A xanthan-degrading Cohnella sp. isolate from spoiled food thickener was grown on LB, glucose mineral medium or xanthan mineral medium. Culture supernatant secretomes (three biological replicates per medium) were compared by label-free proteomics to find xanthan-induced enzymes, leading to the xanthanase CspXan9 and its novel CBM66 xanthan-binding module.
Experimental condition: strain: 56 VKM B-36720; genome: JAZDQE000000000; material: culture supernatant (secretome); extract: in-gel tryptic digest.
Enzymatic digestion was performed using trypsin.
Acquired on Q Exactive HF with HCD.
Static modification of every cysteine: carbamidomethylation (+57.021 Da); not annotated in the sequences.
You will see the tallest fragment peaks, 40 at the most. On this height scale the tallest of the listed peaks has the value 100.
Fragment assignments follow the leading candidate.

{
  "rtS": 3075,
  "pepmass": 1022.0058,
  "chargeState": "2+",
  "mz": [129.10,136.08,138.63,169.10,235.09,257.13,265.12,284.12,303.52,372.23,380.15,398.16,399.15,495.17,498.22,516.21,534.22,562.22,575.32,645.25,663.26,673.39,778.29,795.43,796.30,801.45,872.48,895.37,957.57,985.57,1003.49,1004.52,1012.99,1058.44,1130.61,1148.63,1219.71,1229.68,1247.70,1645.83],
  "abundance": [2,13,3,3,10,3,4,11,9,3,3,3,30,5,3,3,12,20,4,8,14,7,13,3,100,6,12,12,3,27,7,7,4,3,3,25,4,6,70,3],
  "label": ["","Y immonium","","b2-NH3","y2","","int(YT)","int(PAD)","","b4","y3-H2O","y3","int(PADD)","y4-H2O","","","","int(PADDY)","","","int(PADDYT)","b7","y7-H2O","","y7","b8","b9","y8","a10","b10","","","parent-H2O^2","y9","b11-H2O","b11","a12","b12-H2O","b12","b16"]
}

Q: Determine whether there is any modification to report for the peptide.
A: No, there is none to report.

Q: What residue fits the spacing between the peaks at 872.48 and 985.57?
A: The gap amounts to 113.09; the matching residue is leucine or isoleucine (L/I) at residue mass 113.08.

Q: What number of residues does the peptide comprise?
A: A total of 19 residues.

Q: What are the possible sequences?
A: KGSVTSIQAIYVPADDYTD
Chance of being right: 0.99